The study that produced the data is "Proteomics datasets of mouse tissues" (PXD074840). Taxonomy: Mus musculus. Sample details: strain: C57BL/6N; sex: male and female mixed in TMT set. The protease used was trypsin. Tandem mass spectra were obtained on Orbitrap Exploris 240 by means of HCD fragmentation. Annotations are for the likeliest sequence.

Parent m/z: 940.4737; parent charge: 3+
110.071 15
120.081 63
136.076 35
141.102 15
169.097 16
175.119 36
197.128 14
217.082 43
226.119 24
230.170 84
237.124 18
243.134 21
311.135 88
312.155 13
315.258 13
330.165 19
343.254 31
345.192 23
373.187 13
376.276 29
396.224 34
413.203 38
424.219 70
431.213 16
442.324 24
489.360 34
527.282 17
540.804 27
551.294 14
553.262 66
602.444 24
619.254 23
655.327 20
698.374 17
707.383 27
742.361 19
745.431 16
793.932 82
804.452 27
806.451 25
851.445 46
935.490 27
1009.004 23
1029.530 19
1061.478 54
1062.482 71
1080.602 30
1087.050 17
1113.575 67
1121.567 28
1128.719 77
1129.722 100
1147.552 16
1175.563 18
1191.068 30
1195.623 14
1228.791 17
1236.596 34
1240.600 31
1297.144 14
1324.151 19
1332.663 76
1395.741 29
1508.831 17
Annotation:
120.081 → imm F
136.076 → imm Y
175.119 → y1
217.082 → b2
226.119 → internal PAG
230.170 → cleaved tag
312.155 → b3-H2O
330.165 → b3
373.187 → internal PAGF
413.203 → b4-H2O
431.213 → b4
540.804 → y7++
619.254 → internal PAGFMD
698.374 → y10++
804.452 → y12++
1029.530 → y16++
1080.602 → y7
1113.575 → y18++
1195.623 → y8
1395.741 → y10
1508.831 → y11
Putative peptide: TDITYPAGFMDVISIDK[+229.1629]TGENFR (confidence 99%)
Modified residues: a TMT 6/10/11-plex tag on K17
Molecular formula: C123[13C]4H196N29[15N]O40S
Calculated mass: 2818.4050 Da
Matched intensity: 31%
Backbone bonds with an ion: 11 of 22
Species: Mus musculus
Neutral mass: 2818.399 Da
Residues the ladder does not order: T1-D2, P6-A7, G8-D11, S14-I15, K17-F22